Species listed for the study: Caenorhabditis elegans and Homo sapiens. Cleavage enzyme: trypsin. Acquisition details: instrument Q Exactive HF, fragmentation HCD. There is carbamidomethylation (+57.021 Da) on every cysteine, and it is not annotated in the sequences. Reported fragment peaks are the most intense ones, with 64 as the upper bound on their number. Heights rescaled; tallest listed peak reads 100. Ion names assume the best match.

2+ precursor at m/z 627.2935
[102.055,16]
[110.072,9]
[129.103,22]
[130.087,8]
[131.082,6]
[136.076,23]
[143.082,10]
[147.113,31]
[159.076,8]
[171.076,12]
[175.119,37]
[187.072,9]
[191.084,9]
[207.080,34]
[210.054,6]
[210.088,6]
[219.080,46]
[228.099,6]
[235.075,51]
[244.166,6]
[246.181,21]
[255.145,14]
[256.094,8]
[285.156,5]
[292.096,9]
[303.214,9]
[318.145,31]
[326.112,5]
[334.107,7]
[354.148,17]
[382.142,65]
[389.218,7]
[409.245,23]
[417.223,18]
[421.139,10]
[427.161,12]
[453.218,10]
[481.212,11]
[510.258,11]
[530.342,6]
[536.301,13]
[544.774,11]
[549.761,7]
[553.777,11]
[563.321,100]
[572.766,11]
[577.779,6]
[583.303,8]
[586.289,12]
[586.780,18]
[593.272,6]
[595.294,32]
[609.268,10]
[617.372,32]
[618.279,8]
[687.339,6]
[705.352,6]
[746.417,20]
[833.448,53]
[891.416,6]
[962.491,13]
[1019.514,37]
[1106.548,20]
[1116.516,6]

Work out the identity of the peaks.
147.11,y1 +K
303.21,y2 +R
530.34,y4 +NL
617.37,y5 +S
746.42,y6 +E
833.45,y7 +S
962.49,y8 +E
1019.51,y9 +G
510.26,y9(2+)
1106.55,y10 +S
553.78,y10(2+)
235.08,b2 +M[Oxidation]S
292.10,b3 +G
421.14,b4 +E
129.10,y1-H2O
130.09,y1-NH3
544.77,y10-H2O(2+)
171.08,b2-CH4SO
228.10,b3-CH4SO
207.08,a2
595.29,precursor-CH4SO(2+)
102.06,imm. E

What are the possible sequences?
M[Oxidation]SGESESNLRK
Confidence: high, 99%

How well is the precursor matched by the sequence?
The mass error is +0.5 ppm, as the calculated m/z is 627.2932.

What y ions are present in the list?
y1, y2, y4, y5, y6, y7, y8, y9 and y10.